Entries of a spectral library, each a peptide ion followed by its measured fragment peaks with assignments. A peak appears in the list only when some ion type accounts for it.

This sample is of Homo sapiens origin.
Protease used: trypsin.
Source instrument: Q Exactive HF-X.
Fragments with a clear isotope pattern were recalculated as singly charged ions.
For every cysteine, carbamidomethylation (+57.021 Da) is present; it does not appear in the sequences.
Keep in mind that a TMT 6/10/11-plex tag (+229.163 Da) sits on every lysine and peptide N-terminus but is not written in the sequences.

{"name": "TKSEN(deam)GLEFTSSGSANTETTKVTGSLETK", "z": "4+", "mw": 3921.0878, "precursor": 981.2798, "masses": [1019.58,1318.73,3922.11,1465.80,230.17,1189.69,2356.27,1076.60,2269.24,1161.69,964.56,1566.85,2182.20,2457.31,1622.98,1290.73,477.32,1967.11,1548.84,2604.39,1853.07,1635.87,1063.62,863.51,376.28,2903.53,904.55,1722.90,1653.88,606.37,1437.80,1521.93,1884.96,1752.02,1538.85,1420.88,1779.92,1740.91,2070.05,1063.09,120.08,806.48,719.45,2251.22,2339.25,2440.30,1956.01,1300.72,2164.19,775.51,2716.41,2587.36,1712.91,2859.50,876.56,2842.48,1625.88,1856.97,1938.00,344.74,331.22,232.09], "heights": [999,973,794,449,369,290,262,232,229,226,216,215,204,179,172,165,160,159,153,122,121,120,119,118,111,109,102,100,98,94,85,80,78,74,66,64,62,49,48,46,46,45,44,36,35,32,31,28,28,26,25,24,24,24,23,21,20,19,18,17,16,13], "assignment": ["b5","b8","precursor","b9","tag ion","b7","y19","b6","y18","a7","y7","b10","y17","y20","y11","a8","y2","y14","b10-H2O","y21","y13","b11-H2O","y8","y6","y1","y24","b4","b12-H2O","b11","y3","a9","y10","b14","y12","a10","y9","b13-H2O","b12","b16","y16^2","imm F","y5","y4","y18-H2O","y19-NH3","y20-NH3","b15","b8-H2O","y17-H2O","b3","y22-NH3","y21-NH3","a12","b21","a4","b21-NH3","a11","a14","b15-H2O","b2^2","b1","SSG internal"]}
Certainty: 99%

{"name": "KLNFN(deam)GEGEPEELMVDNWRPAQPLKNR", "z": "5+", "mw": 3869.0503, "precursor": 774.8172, "masses": [1076.65,2422.29,1448.78,1608.93,1954.07,230.17,2067.15,1823.03,1152.71,814.56,227.10,1319.74,356.15,2196.20,1420.79,175.12,1803.92,933.63,1262.72,1674.88,2794.42,102.06,187.07,1706.93,1723.96,2405.27,961.63,2325.24,199.11,120.08,1937.04,587.43,2608.36,1133.68,104.05,1917.01,3695.94,856.56,101.07,2178.18,1806.01,244.09,559.43,672.52,1592.91,700.51,469.23,1291.78,2050.13,159.08,1234.72,786.56,1430.77,159.09,1059.63,1477.86,796.46,2307.22,112.09,1591.90], "heights": [999,619,612,472,253,252,194,170,167,165,164,160,157,147,145,145,144,140,128,126,116,111,102,101,98,96,91,85,83,80,73,72,69,67,67,62,59,58,57,53,53,47,45,43,42,42,36,35,35,35,35,33,32,32,30,29,28,27,25,24], "assignment": ["b5","y18","b9","y11","y14","tag ion","y15","y13","y8","b3","EP internal","b8","EPE internal","y16","a9","y1","b12","a4","b7","b11","y22","imm E","GE internal","y12-NH3","y12","y18-NH3","b4","y17","EP-CO internal","imm F","y14-NH3","b1","y20","b6","imm M","b13","b26","y5","imm Q","y16-H2O","y13-NH3","GEG internal","a1","a2","y11-NH3 13C","b2","PEEL internal","y9-NH3","y15-NH3","GE-CO internal","a7","a3","b9-H2O","imm W","b5-NH3","y10-NH3","y11-NH3^2","y17-H2O","imm R-NH3","y11-NH3"]}
Certainty: 99%